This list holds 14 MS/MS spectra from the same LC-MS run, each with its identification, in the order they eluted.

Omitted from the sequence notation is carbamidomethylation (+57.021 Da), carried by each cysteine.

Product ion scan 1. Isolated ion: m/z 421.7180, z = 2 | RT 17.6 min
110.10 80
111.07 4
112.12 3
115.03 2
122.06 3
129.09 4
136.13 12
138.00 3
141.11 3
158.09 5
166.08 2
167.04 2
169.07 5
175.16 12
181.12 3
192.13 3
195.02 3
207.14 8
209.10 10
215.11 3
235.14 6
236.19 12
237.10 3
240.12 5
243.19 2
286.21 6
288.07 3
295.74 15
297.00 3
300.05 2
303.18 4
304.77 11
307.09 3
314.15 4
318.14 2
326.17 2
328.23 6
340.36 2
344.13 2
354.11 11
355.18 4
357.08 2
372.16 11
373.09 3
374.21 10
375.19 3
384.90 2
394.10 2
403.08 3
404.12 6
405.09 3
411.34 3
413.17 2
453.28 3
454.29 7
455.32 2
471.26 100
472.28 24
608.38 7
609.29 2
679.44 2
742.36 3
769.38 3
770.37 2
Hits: {"YAHPAAGR": "99%"}
Theoretical neutral mass: 841.4195 Da
Assignments:
110.10,immonium H
158.09,y(1)-NH3
175.16,y(1)
207.14,a(2)
215.11,y(2)-NH3
235.14,b(2)
236.19,y(5)²⁺
286.21,y(3)-NH3
303.18,y(3)
304.77,y(6)²⁺
344.13,a(3)
354.11,b(3)-H2O
372.16,b(3)
373.09,b(3)+i
374.21,y(4)
375.19,y(4)+i
453.28,y(5)-H2O
454.29,y(5)-NH3
455.32,y(5)-NH3+i
471.26,y(5)
472.28,y(5)+i
608.38,y(6)
609.29,y(6)+i

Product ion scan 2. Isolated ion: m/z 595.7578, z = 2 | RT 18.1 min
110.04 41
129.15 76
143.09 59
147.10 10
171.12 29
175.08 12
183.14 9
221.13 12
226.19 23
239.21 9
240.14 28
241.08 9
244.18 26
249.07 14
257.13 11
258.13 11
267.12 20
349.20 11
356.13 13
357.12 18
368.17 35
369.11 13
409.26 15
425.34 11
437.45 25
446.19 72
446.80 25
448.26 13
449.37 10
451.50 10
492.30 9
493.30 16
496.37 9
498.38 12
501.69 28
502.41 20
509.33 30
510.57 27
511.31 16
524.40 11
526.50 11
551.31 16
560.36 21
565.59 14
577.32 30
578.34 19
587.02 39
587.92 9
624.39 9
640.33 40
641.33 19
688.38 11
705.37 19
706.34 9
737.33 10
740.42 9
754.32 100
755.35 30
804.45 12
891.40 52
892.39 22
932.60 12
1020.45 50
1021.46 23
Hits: {"AVEHNMCSSR": "99%"}
Theoretical neutral mass: 1189.4968 Da
Assignments:
110.04,immonium H
143.09,a(2)
171.12,b(2)
175.08,y(1)
244.18,y(2)-H2O
349.20,y(3)
409.26,a(4)
446.19,y(7)²⁺
509.33,y(4)
551.31,b(5)
560.36,y(9)²⁺
587.02,precursor-H2O²⁺
640.33,y(5)
641.33,y(5)+i
737.33,y(6)-NH3
754.32,y(6)
755.35,y(6)+i
891.40,y(7)
892.39,y(7)+i
1020.45,y(8)
1021.46,y(8)+i

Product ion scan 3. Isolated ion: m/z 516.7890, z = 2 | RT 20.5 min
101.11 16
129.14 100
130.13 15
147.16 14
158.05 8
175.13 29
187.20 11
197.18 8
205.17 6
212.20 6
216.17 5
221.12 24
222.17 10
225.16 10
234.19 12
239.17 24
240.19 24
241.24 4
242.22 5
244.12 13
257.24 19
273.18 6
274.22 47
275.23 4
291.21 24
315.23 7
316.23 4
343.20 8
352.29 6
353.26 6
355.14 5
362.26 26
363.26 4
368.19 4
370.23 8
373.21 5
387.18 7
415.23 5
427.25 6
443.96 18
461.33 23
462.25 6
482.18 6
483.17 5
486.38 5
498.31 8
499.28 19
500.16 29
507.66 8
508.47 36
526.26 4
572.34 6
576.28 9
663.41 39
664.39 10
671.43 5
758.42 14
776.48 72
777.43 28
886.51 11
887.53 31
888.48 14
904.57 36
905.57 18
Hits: {"KQLSDVAGSK": "99%"}
Theoretical neutral mass: 1031.5611 Da
Assignments:
101.11,a(1)
129.14,y(1)-H2O
147.16,y(1)
216.17,y(2)-H2O
234.19,y(2)
239.17,b(2)-H2O
257.24,b(2)
273.18,y(3)-H2O
274.22,y(3)-NH3
291.21,y(3)
352.29,b(3)-H2O
353.26,b(3)-NH3
362.26,y(4)
363.26,y(4)+i
370.23,b(3)
443.96,b(9)²⁺ or y(9)-H2O²⁺
461.33,y(5)
462.25,y(5)+i
507.66,precursor-H2O²⁺
572.34,b(5)
576.28,y(6)
663.41,y(7)
664.39,y(7)+i
671.43,b(6)
758.42,y(8)-H2O
776.48,y(8)
777.43,y(8)+i
886.51,b(9)
887.53,y(9)-NH3
888.48,y(9)-NH3+i
904.57,y(9)
905.57,y(9)+i

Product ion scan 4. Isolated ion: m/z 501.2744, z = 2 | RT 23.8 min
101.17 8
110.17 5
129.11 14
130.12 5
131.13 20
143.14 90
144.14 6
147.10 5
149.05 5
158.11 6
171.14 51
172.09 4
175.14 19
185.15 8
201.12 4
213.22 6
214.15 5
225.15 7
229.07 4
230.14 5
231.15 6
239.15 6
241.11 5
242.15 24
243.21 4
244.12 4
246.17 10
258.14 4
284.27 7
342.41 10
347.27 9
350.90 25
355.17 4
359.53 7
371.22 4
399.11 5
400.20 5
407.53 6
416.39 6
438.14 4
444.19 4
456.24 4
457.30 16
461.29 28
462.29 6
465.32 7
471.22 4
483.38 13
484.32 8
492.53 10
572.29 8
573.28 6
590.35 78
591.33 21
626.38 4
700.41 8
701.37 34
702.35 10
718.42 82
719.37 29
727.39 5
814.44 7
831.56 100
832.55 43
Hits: {"AVLQENTAR": "99%"}
Theoretical neutral mass: 1000.5302 Da
Assignments:
143.14,a(2)
158.11,y(1)-NH3
171.14,b(2)
175.14,y(1)
231.15,y(4)²⁺
246.17,y(2)
284.27,b(3)
347.27,y(3)
350.90,y(6)-H2O²⁺
461.29,y(4)
462.29,y(4)+i
492.53,precursor-H2O²⁺
572.29,y(5)-H2O
590.35,y(5)
591.33,y(5)+i
700.41,y(6)-H2O
701.37,y(6)-NH3
702.35,y(6)-NH3+i
718.42,y(6)
719.37,y(6)+i
814.44,y(7)-NH3
831.56,y(7)
832.55,y(7)+i

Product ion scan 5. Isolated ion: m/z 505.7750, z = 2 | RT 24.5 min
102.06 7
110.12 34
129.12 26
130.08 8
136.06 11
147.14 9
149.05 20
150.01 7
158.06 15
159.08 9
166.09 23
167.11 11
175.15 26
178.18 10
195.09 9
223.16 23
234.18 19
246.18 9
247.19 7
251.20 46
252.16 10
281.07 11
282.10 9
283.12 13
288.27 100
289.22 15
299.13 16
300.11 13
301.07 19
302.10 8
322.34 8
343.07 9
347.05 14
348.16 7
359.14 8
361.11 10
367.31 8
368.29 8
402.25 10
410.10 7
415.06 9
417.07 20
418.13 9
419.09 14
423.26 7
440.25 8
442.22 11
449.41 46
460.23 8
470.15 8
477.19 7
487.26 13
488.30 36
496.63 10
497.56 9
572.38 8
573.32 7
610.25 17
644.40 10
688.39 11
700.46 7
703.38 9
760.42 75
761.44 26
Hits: {"LHGNSVDIR": "99%"}
Theoretical neutral mass: 1009.5305 Da
Assignments:
110.12,immonium H
175.15,y(1)
223.16,a(2)
251.20,b(2)
288.27,y(2)
449.41,y(8)²⁺
572.38,y(5)-NH3
703.38,y(6)
760.42,y(7)
761.44,y(7)+i

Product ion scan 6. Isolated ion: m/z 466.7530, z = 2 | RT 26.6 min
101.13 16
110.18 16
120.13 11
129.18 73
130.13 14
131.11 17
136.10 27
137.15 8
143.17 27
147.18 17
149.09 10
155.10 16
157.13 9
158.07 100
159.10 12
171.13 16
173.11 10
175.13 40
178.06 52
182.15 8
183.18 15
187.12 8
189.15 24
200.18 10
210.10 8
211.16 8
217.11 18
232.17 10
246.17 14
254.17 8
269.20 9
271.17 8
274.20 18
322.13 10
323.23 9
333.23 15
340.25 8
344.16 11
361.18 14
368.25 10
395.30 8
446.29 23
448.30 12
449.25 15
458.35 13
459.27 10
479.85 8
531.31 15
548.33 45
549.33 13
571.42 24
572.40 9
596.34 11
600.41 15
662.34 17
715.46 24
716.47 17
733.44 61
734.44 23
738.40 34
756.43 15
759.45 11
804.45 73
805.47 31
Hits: {"KAANPFER": "99%"}
Theoretical neutral mass: 931.4876 Da
Assignments:
101.13,a(1)
120.13,immonium F
157.13,y(1)-H2O
175.13,y(1)
182.15,b(2)-H2O
183.18,b(2)-NH3
200.18,b(2)
254.17,b(3)-NH3
271.17,b(3)
368.25,b(4)-NH3
531.31,y(4)-NH3
548.33,y(4)
549.33,y(4)+i
662.34,y(5)
733.44,y(6)
734.44,y(6)+i
804.45,y(7)
805.47,y(7)+i

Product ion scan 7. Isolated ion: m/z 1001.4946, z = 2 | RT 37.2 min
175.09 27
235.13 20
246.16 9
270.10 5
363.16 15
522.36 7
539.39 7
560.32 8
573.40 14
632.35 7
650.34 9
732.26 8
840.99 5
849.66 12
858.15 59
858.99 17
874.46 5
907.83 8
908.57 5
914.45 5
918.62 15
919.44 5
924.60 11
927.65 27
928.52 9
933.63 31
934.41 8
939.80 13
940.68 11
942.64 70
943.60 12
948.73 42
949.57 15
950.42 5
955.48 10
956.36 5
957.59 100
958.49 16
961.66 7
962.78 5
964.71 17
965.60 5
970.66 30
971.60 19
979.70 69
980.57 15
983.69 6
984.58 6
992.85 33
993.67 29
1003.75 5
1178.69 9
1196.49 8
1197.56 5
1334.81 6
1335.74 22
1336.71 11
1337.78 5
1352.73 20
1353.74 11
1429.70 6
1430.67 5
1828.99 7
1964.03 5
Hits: {"TSVPHQPFYAGEDELRR": "90%"}
Theoretical neutral mass: 2000.9704 Da
Assignments:
175.09,y(1)
270.10,b(3)-H2O
522.36,b(5)
573.40,y(4)
632.35,b(6)-H2O
650.34,b(6)
858.15,y(14)²⁺
874.46,y(7)
907.83,y(15)²⁺
914.45,b(16)²⁺
992.85,precursor-H2O²⁺
1334.81,y(11)-H2O
1335.74,y(11)-NH3
1336.71,y(11)-NH3+i
1352.73,y(11)
1353.74,y(11)+i
1429.70,b(13)
1430.67,b(13)+i

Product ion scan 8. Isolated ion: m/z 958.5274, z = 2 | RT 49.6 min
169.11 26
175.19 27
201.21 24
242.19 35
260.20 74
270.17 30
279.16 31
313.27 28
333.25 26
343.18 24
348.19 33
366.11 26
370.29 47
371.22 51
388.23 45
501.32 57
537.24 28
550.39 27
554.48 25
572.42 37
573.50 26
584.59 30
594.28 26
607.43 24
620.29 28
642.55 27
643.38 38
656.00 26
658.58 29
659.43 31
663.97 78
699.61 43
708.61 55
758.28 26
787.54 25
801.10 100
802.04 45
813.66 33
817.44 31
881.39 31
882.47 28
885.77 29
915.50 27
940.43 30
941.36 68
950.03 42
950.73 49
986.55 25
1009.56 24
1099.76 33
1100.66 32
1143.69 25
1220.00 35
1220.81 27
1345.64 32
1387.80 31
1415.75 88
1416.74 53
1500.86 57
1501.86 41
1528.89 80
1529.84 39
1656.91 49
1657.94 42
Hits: {"LSDGREIQSLSSAAIQLK": "99%"}
Theoretical neutral mass: 1915.0375 Da
Assignments:
201.21,b(2)
242.19,y(2)-H2O
260.20,y(2)
370.29,y(3)-H2O
388.23,y(3)
501.32,y(4)
550.39,b(10)²⁺
554.48,y(5)-H2O
572.42,y(5)
643.38,y(6)
708.61,b(14)²⁺
801.10,y(15)²⁺
817.44,y(8)
881.39,b(8)-H2O
885.77,b(17)²⁺
986.55,b(9)
1387.80,y(13)
1415.75,b(14)
1416.74,b(14)+i
1528.89,b(15)
1529.84,b(15)+i
1656.91,b(16)
1657.94,b(16)+i

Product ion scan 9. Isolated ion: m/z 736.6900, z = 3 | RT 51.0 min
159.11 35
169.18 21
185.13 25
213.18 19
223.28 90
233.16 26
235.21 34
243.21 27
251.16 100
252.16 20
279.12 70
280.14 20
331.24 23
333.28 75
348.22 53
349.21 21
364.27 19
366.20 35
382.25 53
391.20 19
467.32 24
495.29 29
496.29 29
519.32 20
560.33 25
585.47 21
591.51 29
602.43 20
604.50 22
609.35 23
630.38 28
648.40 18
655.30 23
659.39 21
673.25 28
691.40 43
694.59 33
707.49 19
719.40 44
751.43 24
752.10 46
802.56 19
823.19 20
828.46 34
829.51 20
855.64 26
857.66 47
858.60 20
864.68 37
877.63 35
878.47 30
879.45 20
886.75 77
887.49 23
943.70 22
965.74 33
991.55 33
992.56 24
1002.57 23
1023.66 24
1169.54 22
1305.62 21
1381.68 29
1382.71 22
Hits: {"FPHIPDPVTNVYHGDADWK": "99%"}
Theoretical neutral mass: 2207.0436 Da
Assignments:
159.11,immonium W
333.28,y(2)
364.27,b(3)-H2O or y(9)³⁺
382.25,b(3)
467.32,a(4)
495.29,b(4)
519.32,y(4)
609.35,b(11)²⁺
691.40,y(6)
707.49,b(6)
751.43,y(13)²⁺
828.46,y(7)
829.51,y(7)+i
857.66,y(15)²⁺
991.55,y(8)
992.56,y(8)+i
1305.62,y(11)

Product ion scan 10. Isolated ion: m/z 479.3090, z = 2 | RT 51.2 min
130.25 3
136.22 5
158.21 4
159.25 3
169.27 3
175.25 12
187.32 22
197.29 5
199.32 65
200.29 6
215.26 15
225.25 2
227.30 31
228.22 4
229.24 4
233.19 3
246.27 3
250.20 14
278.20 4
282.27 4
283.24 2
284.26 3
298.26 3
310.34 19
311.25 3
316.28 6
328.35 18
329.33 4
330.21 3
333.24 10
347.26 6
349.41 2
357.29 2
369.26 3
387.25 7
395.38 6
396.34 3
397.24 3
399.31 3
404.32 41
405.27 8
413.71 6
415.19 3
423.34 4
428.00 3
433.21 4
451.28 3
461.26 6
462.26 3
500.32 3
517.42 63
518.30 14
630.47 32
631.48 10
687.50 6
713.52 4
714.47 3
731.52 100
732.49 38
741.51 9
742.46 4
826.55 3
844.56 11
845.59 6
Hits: {"LLTLLASAR": "99%"}
Theoretical neutral mass: 956.6019 Da
Assignments:
158.21,y(1)-NH3
175.25,y(1)
199.32,a(2)
227.30,b(2)
229.24,y(2)-NH3
246.27,y(2)
250.20,y(5)-H2O²⁺
310.34,b(3)-H2O
328.35,b(3)
333.24,y(3)
387.25,y(4)-NH3
404.32,y(4)
405.27,y(4)+i
423.34,b(4)-H2O
500.32,y(5)-NH3
517.42,y(5)
518.30,y(5)+i
630.47,y(6)
631.48,y(6)+i
713.52,y(7)-H2O
731.52,y(7)
732.49,y(7)+i
826.55,y(8)-H2O
844.56,y(8)
845.59,y(8)+i

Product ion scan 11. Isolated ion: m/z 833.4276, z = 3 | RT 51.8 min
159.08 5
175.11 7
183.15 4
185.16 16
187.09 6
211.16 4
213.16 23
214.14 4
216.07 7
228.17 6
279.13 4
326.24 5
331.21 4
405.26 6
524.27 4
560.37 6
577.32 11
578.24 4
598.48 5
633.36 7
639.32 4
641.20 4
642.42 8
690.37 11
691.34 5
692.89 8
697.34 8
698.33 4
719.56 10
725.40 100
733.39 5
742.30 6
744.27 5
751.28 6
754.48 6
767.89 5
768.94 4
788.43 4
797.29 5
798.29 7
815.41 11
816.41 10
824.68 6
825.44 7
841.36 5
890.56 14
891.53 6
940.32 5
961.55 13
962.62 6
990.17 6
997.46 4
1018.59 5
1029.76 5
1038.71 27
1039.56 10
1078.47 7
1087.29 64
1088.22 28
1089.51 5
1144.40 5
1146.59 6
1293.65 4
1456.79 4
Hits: {"VLLPPTLDDDENSKASLIGDTER": "99%"}
Theoretical neutral mass: 2497.2548 Da
Assignments:
175.11,y(1)
185.16,a(2)
213.16,b(2)
326.24,b(3)
405.26,y(3)
577.32,y(5)
578.24,y(5)+i
690.37,y(6)
691.34,y(6)+i
692.89,y(19)³⁺
725.40,y(20)³⁺
767.89,y(14)²⁺
825.44,y(15)²⁺
890.56,y(8)
891.53,y(8)+i
961.55,y(9)
962.62,y(9)+i
1038.71,y(19)²⁺ or b(20)-H2O²⁺
1087.29,y(20)²⁺

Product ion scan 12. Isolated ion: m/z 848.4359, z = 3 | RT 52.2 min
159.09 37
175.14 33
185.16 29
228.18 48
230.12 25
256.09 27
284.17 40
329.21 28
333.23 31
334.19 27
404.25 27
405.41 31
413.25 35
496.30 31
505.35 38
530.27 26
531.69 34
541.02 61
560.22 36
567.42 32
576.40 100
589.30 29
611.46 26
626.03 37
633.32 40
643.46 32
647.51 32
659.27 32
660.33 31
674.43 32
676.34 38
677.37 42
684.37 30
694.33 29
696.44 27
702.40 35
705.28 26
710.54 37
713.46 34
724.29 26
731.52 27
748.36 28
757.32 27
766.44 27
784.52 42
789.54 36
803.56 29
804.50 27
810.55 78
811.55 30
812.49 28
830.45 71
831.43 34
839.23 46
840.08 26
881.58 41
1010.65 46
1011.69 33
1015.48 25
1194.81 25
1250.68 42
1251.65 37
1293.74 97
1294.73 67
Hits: {"HTIFPHM[+15.9949]EAAVPWEAPTLVQPR": "90%"}
Theoretical neutral mass: 2542.2791 Da
Assignments:
159.09,immonium W
175.14,y(1)
505.35,b(8)²⁺
541.02,b(9)²⁺
576.40,b(10)²⁺
626.03,b(11)²⁺
647.51,y(11)²⁺
674.43,b(12)²⁺
696.44,y(6)-NH3
713.46,y(6)
731.52,y(19)³⁺
810.55,y(7)
811.55,y(7)+i
881.58,y(8)
1010.65,y(9)
1011.69,y(9)+i
1194.81,y(21)-H2O²⁺
1250.68,b(11)
1251.65,b(11)+i
1293.74,y(11)
1294.73,y(11)+i

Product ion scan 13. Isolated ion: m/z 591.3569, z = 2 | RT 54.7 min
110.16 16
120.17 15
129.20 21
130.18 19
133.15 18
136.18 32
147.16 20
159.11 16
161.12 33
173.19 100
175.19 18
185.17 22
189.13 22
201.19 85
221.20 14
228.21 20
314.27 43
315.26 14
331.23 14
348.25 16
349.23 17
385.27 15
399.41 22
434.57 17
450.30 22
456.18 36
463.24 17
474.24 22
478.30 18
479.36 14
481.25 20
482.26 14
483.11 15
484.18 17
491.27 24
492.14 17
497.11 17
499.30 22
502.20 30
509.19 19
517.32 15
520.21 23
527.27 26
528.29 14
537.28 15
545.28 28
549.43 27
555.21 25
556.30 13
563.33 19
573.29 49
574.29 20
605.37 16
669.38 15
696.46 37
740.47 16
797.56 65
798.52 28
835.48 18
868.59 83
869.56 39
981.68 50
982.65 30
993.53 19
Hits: {"SLLATFVFRK": "99%"}
Theoretical neutral mass: 1180.6968 Da
Assignments:
120.17,immonium F
129.20,y(1)-H2O
147.16,y(1)
173.19,a(2)
201.19,b(2)
314.27,b(3)
385.27,b(4)
399.41,y(6)²⁺
450.30,y(3)
549.43,y(4)
696.46,y(5)
797.56,y(6)
798.52,y(6)+i
868.59,y(7)
869.56,y(7)+i
981.68,y(8)
982.65,y(8)+i

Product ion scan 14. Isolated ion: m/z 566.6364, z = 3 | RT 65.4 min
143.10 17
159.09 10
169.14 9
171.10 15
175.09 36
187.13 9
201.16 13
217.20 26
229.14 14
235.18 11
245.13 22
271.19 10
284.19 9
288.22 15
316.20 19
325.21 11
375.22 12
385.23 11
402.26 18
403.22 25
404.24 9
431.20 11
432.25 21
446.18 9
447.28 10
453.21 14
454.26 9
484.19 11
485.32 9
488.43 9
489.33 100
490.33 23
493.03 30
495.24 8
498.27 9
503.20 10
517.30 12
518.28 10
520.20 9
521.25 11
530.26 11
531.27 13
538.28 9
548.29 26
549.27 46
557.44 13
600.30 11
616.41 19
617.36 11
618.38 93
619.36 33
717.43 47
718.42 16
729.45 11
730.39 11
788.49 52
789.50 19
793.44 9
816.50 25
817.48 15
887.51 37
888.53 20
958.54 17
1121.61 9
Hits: {"GAFSTLYAVAVEGGSIR": "99%"}
Theoretical neutral mass: 1696.8784 Da
Assignments:
175.09,y(1)
245.13,y(5)²⁺
271.19,y(2)-NH3
288.22,y(2)
375.22,y(3)
432.25,y(4)
446.18,b(5)-H2O
489.33,y(5)
490.33,y(5)+i
600.30,y(6)-H2O
618.38,y(6)
619.36,y(6)+i
717.43,y(7)
718.42,y(7)+i
788.49,y(8)
789.50,y(8)+i
793.44,b(8)-H2O
887.51,y(9)
888.53,y(9)+i
958.54,y(10)
1121.61,y(11)

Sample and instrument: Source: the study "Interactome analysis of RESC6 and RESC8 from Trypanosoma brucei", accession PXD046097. Source species: Trypanosoma brucei. Experimental condition: strain: procyclic form 29-13; material: mitochondrial extract; extract: streptavidin pulldown of biotinylated proteins; genotype: RESC6-TurboID, RESC14 RNAi. The peptides come from proteins digested with trypsin. Tandem mass spectra were obtained on Orbitrap Fusion Lumos by means of HCD fragmentation. Fragment tolerance: 0.5 m/z.